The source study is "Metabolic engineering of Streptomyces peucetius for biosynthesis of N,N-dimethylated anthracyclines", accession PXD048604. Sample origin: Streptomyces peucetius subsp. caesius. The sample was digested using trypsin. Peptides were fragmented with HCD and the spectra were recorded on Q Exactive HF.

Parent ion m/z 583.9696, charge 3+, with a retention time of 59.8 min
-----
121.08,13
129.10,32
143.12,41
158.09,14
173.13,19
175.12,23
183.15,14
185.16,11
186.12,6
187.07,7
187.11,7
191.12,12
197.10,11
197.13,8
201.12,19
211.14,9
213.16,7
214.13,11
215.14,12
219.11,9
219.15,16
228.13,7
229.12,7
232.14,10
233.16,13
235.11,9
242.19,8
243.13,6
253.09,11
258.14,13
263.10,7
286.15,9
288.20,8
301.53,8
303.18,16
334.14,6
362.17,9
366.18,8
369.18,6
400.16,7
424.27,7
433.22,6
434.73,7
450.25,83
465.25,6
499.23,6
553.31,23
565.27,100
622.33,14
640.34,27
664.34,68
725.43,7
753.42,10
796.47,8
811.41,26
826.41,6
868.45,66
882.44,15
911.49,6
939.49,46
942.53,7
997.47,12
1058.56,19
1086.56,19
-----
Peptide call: GRPLESLDAFVDFAGR, likely, 70% / GRPIESLDAFVDFAGR, unlikely, 25%
Peak annotations, taking the likeliest candidate:
158.09  y1-NH3
173.13  internal SL-CO
175.12  y1
183.15  internal PL-CO
187.07  internal DA
191.12  internal AF-CO
197.10  b2-NH3
201.12  internal SL
211.14  internal PL
214.13  b2
215.14  internal LE-CO
219.11  internal AF
229.12  internal LD
232.14  y2
235.11  internal DF-CO
243.13  internal LE
263.10  internal DF
286.15  y3-NH3
303.18  y3
362.17  internal FVD
424.27  b4
433.22  y4-NH3
434.73  b8^2
450.25  y4
553.31  b5
565.27  y5
622.33  b6-H2O
640.34  b6
664.34  y6
725.43  a7
753.42  b7
811.41  y7
868.45  b8
882.44  y8
911.49  a9
939.49  b9
997.47  y9
1058.56  a10
1086.56  b10